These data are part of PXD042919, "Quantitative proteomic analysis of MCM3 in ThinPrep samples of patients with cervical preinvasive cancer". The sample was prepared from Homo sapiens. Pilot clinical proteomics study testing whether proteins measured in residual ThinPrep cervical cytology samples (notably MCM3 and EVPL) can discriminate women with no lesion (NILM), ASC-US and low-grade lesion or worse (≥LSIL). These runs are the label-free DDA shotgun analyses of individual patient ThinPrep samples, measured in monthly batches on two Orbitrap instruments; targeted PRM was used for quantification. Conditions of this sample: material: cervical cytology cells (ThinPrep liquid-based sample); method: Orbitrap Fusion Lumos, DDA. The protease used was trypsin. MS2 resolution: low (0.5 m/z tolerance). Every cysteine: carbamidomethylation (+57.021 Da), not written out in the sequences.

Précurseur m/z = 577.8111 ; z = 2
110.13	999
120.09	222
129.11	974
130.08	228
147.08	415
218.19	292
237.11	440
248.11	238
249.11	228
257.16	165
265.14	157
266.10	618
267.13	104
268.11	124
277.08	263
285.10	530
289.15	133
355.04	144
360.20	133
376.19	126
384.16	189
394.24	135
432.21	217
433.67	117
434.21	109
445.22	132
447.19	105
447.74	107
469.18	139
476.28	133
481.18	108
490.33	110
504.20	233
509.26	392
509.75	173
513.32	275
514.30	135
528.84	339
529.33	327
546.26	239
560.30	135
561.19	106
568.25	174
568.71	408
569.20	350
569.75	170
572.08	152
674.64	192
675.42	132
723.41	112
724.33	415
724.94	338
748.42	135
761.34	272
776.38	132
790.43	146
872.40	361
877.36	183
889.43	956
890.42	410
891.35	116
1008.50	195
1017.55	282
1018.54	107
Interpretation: HKQSLEE[+14.0157]AAK
Assignment confidence: 0.85
Alternatives: anything else (0.15)
Mods: methylation on E7
Molecular formula: C49H83N15O17
Error: -1.3 ppm
Cleavages seen: 8 of 9
Protein match: Desmoplakin (DSP, P15924)
Protein's organism: Homo sapiens
Measured neutral mass: 1153.608 Da
Matched peaks:
147.08 y1
218.19 y2
289.15 y3
432.21 y4
761.34 y7
889.43 y8
445.22 y8^2
1017.55 y9
509.26 y9^2
266.10 b2
394.24 b3
481.18 b4
723.41 b6
1008.50 b9
129.11 y1-H2O
248.11 b2-H2O
376.19 b3-H2O
568.71 p-H2O^2
890.42 y8 M+1
1018.54 y9 M+1